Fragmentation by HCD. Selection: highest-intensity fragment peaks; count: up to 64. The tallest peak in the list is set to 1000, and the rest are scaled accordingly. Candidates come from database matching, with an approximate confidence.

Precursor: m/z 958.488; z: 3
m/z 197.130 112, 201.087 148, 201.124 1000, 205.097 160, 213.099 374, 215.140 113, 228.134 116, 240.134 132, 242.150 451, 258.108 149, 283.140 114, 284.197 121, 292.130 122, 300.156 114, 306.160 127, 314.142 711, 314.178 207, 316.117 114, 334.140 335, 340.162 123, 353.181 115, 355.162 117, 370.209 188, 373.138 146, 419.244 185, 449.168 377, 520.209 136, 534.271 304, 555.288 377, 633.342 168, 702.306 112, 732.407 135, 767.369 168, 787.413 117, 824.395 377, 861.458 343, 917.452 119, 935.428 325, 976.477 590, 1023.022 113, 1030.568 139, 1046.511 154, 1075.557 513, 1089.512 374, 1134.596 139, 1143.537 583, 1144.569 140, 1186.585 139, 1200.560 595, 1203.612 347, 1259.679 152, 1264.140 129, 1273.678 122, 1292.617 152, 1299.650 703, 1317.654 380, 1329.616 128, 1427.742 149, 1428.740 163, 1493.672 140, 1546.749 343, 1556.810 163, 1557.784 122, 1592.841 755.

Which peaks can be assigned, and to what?
y2 +MR: 306.160
y3 +I: 419.244
y4 +D: 534.271
y5 +V: 633.342
y6 +V: 732.407
y7 +E: 861.458
y8 +D: 976.477
y9 +V: 1075.557
y10 +Q: 1203.612
y11 +N: 1317.654
y13 +TQ: 1546.749
b13: 1428.740
b14 +Q: 1556.810
y10-NH3: 1186.585
y11-H2O: 1299.650
internal-LQQ: 370.209

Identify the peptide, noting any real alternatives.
{"(+43.01)-TAATGSNRRLQQTQNQVDEVVDIMR": "almost certain"}

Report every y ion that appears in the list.
y2, y3, y4, y5, y6, y7, y8, y9, y10, y11 and y13.

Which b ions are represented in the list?
b13 and b14.

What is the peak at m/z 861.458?
The peak at m/z 861.458 belongs to y7, i.e. the last 7 residues (EVVDIMR), charge 1+.

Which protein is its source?
Vesicle-associated membrane protein 3 (VAMP3, Q15836), residues 6 to 30.